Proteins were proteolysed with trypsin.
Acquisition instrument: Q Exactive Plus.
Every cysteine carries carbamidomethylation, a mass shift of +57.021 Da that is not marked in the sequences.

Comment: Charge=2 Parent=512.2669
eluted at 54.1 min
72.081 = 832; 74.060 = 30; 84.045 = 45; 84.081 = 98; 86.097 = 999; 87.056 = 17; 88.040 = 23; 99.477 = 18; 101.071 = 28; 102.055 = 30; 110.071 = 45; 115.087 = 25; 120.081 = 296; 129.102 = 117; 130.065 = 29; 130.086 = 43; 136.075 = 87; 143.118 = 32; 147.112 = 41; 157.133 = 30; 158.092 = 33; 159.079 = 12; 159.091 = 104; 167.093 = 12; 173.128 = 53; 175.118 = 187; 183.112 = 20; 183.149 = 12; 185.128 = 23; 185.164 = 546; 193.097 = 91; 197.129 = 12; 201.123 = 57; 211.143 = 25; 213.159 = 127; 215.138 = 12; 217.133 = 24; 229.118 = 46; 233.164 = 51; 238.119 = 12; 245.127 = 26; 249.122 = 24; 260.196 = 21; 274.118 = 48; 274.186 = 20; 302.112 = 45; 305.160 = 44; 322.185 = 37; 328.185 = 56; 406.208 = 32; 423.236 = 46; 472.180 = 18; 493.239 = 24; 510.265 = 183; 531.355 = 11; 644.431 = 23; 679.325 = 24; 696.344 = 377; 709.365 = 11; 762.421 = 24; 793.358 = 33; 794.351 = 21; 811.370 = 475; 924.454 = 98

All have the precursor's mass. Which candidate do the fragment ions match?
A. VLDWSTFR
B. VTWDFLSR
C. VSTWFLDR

(A)
Matching b and y ions: 9 for A, 3 for B and 2 for C.

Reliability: 99%
Peak identities:
  72.08 imm. V
  74.06 imm. T
  86.10 imm. L/I
  88.04 imm. D
  120.08 imm. F
  158.09 y1-NH3+
  159.09 imm. W
  175.12 y1+
  185.16 a2+
  201.12 int LD-CO
  213.16 b2+
  229.12 int LD
  249.12 int TF
  274.12 int WS
  302.11 int DW
  305.16 y2-NH3+
  322.19 y2+
  328.19 b3+
  406.21 y3-NH3+
  423.24 y3+
  493.24 y4-NH3+
  510.27 y4+
  696.34 y5+
  793.36 y6-H2O+
  794.35 y6-NH3+
  811.37 y6+
  924.45 y7+